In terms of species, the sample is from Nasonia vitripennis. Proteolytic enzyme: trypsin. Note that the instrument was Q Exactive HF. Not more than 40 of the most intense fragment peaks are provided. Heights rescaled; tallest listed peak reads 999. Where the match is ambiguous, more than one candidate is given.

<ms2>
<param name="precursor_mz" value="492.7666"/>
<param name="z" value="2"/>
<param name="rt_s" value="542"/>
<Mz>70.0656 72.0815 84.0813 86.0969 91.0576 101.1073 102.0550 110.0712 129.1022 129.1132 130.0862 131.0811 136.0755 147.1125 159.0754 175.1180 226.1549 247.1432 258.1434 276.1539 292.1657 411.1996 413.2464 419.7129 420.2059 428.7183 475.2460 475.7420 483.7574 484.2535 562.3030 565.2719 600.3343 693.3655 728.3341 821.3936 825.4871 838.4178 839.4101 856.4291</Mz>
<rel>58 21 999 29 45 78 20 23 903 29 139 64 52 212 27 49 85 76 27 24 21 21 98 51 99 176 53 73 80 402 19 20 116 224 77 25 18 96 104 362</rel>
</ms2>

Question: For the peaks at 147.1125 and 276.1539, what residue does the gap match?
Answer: The gap equals 129.0414 and corresponds to glutamate (E), which has a residue mass of 129.0426.

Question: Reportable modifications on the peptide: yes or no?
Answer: No, nothing to report.

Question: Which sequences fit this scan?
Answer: KYNRFEK (0.99)

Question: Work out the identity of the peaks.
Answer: 84.08: imm K-NH3, 101.11: a(1)+, 102.06: imm E, 129.10: y(1)-H2O+, 129.11: imm R, 130.09: y(1)-NH3+, 136.08: imm Y, 147.11: y(1)+, 258.14: y(2)-H2O+, 276.15: y(2)+, 292.17: b(2)+, 411.20: b(6)-NH3++, 419.71: b(6)++, 420.21: y(6)-NH3++, 428.72: y(6)++, 483.76: precursor-H2O++, 484.25: precursor-NH3++, 562.30: b(4)+, 693.37: y(5)+, 821.39: b(6)-NH3+, 838.42: b(6)+, 839.41: y(6)-NH3+, 856.43: y(6)+

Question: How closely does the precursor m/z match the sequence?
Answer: A theoretical m/z of 492.7667 puts the error at -0.2 ppm.

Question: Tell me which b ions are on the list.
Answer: b2, b4 and b6.

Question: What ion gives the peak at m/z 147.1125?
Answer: That peak, m/z 147.1125, is y(1)+: the last residue (K), charge 1+.

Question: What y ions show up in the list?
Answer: y1, y2, y5 and y6.